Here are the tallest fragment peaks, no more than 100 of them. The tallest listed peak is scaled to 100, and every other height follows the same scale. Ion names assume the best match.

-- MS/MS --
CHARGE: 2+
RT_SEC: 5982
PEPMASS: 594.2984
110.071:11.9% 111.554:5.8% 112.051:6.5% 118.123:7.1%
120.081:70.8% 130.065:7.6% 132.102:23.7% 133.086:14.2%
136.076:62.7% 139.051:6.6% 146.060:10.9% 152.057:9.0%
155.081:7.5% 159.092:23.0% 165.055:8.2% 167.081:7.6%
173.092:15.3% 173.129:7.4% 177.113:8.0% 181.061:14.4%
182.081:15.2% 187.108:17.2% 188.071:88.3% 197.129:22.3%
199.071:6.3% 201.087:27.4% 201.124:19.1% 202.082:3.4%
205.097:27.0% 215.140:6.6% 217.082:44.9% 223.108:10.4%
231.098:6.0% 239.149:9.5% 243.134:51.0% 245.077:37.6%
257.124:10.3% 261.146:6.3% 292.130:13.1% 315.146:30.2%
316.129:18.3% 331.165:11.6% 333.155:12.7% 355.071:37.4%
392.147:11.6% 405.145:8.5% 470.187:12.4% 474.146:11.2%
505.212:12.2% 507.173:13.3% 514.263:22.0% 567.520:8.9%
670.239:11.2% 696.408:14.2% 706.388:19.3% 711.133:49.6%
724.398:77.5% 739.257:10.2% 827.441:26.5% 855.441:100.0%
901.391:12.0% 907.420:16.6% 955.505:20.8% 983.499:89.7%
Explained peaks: [(205.097, "y1"), (333.155, "y2"), (243.134, "b2"), (514.263, "b4"), (724.398, "b6"), (855.441, "b7"), (983.499, "b8"), (315.146, "y2-H2O"), (316.129, "y2-NH3"), (706.388, "b6-H2O"), (215.140, "a2"), (696.408, "a6"), (827.441, "a7"), (955.505, "a8"), (159.092, "imm W")]
Match: EIRDPLMQW [0.99]
Modified residues: none
Calculated mass: 1186.5805 Da
Precursor mass error: +1.5 ppm
Matched intensity: 38%
Backbone bonds with an ion: 5 of 8
Organism: Homo sapiens
Order not fixed by the main ion series: E1-I2, R3-D4, P5-L6

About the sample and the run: Sample from Homo sapiens. HLA class I immunopeptidomics of primary colorectal tumours was combined with matched RNA-seq. The aim was to find tumour-associated and aberrantly expressed tumour-specific antigens, and to test whether microsatellite-stable tumours are antigen poor compared with microsatellite-unstable ones. Each tumour gave one immunoprecipitation, injected twice. Sample conditions: material: primary tumor tissue (large intestine); clinical group: colorectal adenocarcinoma; extract: HLA class I peptides (W6/32 immunoprecipitation). The peptides were analyzed without enzymatic digestion. Spectrometer: Orbitrap Ascend.